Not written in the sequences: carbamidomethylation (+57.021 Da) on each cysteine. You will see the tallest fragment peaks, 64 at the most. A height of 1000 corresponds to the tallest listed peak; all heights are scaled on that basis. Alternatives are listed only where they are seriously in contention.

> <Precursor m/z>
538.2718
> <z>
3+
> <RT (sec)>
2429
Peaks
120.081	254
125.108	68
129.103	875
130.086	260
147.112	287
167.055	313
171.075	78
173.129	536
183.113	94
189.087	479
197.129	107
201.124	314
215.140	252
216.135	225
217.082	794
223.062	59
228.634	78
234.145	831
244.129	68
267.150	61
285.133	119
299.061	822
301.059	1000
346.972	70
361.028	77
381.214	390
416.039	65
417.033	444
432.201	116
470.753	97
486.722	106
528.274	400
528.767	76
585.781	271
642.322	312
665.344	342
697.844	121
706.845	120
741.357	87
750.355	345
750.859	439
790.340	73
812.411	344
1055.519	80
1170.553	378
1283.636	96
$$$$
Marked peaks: y1 +K = 147.112; y2 +S = 234.145; y3 +F = 381.214; y4 +F = 528.274; y5 +H = 665.344; y6 +F = 812.411; y7^2 +K = 470.753; y8 +D = 1055.519; y9 +D = 1170.553; y9^2 = 585.781; y10 +I = 1283.636; y10^2 = 642.322; y11^2 +E = 706.845; y12^2 +S = 750.355; b2 +IS = 201.124; y1-H2O = 129.103; y1-NH3 = 130.086; y2-H2O = 216.135; y11-H2O^2 = 697.844; y12-H2O^2 = 741.357; b2-H2O = 183.113; a2 = 173.129; int. SE-CO = 189.087; int. SE = 217.082; int. DK = 244.129; int. FH = 285.133; int. FHF = 432.201; immonium F = 120.081; y12^2 isotope = 750.859
Best match: ISEIDDKFHFFSK [0.99]
PTMs: none | Theoretical neutral mass: 1611.7933 Da | Share of listed intensity explained: 71% | Cleavages seen: 12 of 12 | From protein: Ribosomal RNA large subunit methyltransferase E (rlmE, Q9A7V4) | Taxon: Caulobacter vibrioides

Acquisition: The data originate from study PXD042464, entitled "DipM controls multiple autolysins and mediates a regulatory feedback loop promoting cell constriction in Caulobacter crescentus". The sample was prepared from Caulobacter vibrioides. Experimental condition: strain: NA1000 derivative; material: cells; extract: anti-FLAG co-immunoprecipitation after formaldehyde crosslinking. Enzyme used for proteolysis: trypsin. Fragmentation was carried out by HCD, with Q Exactive Plus as the instrument.